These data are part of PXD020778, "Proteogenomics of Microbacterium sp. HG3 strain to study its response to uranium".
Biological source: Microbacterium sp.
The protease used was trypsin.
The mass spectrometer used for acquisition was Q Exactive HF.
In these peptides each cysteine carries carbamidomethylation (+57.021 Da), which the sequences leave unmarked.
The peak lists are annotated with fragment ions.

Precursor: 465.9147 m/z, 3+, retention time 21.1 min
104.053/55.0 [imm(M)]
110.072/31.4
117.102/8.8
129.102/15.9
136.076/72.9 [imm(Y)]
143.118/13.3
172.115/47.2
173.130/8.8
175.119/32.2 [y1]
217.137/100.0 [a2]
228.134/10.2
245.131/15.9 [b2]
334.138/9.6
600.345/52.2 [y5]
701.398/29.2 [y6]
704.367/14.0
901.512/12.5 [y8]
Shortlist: {"MLYSTVTPAEKR": "high, 90%"}
Formula: C61H102N16O19S
Calculated monoisotopic mass: 1394.7228 Da
Mass error: -0.4 ppm
Explained intensity: 70%
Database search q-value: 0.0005
Protein match: Methylisocitrate lyase (prpB, A0AAD3ZYM9)
Order not shown by the fragments: M1-L2, Y3-S4, T5-V6, P8-K11